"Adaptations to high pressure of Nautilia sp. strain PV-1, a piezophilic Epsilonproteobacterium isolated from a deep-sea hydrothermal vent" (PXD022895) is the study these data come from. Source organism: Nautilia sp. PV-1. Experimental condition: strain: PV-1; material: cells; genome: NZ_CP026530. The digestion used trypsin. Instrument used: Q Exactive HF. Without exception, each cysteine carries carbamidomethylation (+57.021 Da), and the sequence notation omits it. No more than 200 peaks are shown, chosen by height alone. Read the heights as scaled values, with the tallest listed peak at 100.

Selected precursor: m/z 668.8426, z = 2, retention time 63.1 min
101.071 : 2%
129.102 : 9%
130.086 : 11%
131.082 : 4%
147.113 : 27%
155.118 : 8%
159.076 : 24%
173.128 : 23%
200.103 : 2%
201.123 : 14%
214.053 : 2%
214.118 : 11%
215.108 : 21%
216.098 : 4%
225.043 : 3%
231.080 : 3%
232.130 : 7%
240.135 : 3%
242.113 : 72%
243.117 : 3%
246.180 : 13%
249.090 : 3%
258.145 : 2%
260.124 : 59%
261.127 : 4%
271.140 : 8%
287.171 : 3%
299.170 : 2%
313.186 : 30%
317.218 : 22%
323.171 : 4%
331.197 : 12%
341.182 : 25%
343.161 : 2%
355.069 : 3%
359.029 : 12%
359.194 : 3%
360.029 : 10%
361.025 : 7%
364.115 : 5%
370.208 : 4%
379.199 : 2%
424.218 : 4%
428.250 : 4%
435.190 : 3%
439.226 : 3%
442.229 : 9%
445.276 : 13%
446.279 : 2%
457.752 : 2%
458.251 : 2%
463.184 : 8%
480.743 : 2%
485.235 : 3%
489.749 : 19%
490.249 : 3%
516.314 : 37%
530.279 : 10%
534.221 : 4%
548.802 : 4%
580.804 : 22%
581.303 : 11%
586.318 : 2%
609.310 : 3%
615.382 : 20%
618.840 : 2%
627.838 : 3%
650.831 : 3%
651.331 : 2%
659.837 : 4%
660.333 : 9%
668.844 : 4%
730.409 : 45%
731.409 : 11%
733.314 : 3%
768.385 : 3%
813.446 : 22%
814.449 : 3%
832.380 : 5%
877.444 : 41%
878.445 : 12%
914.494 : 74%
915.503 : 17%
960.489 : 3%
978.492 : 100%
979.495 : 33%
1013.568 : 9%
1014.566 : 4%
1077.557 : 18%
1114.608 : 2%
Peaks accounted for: 147.113 y1 +K, 246.180 y2 +V, 317.218 y3 +A, 445.276 y4 +Q, 516.314 y5 +A, 615.382 y6 +V, 730.409 y7 +D, 877.444 y8 +M[+15.9949], 439.226 y8++, 978.492 y9 +T, 489.749 y9++, 1077.557 y10 +V, 159.076 b2 +TG, 260.124 b3 +T, 359.194 b4 +V, 129.102 y1-H2O, 130.086 y1-NH3, 428.250 y4-NH3, 813.446 y8-CH4SO, 914.494 y9-CH4SO, 960.489 y9-H2O, 457.752 y9-CH4SO++, 480.743 y9-H2O++, 1013.568 y10-CH4SO, 530.279 y10-H2O++, 1114.608 y11-CH4SO, 580.804 y11-H2O++, 609.310 y12-H2O++, 242.113 b3-H2O, 341.182 b4-H2O, 442.229 b5-H2O, 131.082 a2, 232.130 a3, 331.197 a4, 659.837 parent-H2O++, 660.333 parent-NH3++, 668.844 parent++, 173.128 TV-CO internal, 200.103 AQ internal, 201.123 TV internal, 231.080 TM[+15.9949]-H2O internal, 240.135 GTV-H2O internal, 249.090 TM[+15.9949] internal, 258.145 GTV internal, 271.140 AQA internal, 299.170 VAQ internal, 364.115 TM[+15.9949]D internal, 370.208 VAQA internal, 463.184 VTM[+15.9949]D internal, 101.071 Imm-Q, 243.117 b3-H2O isotope, 261.127 b3 isotope, 446.279 y4 isotope, 458.251 y9-CH4SO++ isotope, 490.249 y9++ isotope, 581.303 y11-H2O++ isotope, 731.409 y7 isotope, 814.449 y8-CH4SO isotope, 878.445 y8 isotope, 915.503 y9-CH4SO isotope, 979.495 y9 isotope, 1014.566 y10-CH4SO isotope
Proposed sequence: TGTVTM[+15.9949]DVAQAVK
Match probability: 0.99
Elemental formula: C55H97N15O21S
Precursor mass error: +0.2 ppm
Matched intensity: 85%
Backbone bonds with an ion: 11 of 12
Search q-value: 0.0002
Stretches of unproven order: T1-G2